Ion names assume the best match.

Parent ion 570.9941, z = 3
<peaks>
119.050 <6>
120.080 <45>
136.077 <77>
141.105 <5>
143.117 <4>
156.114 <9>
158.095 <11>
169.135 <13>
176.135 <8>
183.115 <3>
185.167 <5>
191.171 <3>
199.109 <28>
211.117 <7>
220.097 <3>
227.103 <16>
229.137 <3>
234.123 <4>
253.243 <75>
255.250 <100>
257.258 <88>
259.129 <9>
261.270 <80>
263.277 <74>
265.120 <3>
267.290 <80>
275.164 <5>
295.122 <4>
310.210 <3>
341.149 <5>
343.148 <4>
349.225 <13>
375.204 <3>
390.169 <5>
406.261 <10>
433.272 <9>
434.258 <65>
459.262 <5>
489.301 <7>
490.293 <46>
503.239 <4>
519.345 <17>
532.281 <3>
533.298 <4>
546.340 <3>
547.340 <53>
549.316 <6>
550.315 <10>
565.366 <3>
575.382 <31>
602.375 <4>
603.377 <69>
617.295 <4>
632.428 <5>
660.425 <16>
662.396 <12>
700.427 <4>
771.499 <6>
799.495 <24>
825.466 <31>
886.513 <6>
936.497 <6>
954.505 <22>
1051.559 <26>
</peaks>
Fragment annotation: 120.080 (imm(F)); 136.077 (imm(Y)); 158.095 (y1-17); 275.164 (y4^2); 375.204 (int(LNF)); 390.169 (int(PEY)); 406.261 (a1); 434.258 (b1); 519.345 (a2); 532.281 (y4-17); 547.340 (b2); 549.316 (y4); 617.295 (int(PEYLN)); 632.428 (a3); 660.425 (b3); 662.396 (y5); 825.466 (y6); 886.513 (b5); 936.497 (y7-18); 954.505 (y7); 1051.559 (y8)
Proposed peptide: [TMTpro]-ELIPEYLNFIR
Certainty: very strong, 99%
Modified residues: a TMTpro tag on the N-terminus | Formula: C75[13C]7H128N16[15N]2O21 | Precursor error: -4.2 ppm | Matched intensity: 33% | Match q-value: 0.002 | Termini: one end was not made by the enzyme

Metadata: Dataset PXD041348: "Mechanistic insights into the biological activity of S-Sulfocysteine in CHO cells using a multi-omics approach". The sample derives from Cricetulus griseus. Recorded for this sample: run type: fraction series; strain: CHO-K1 GS; material: cells; extract: tryptic peptides, high pH reversed-phase fraction; fraction: fraction 3. Digestion was done with trypsin. What were the spectra measured on? timsTOF Pro.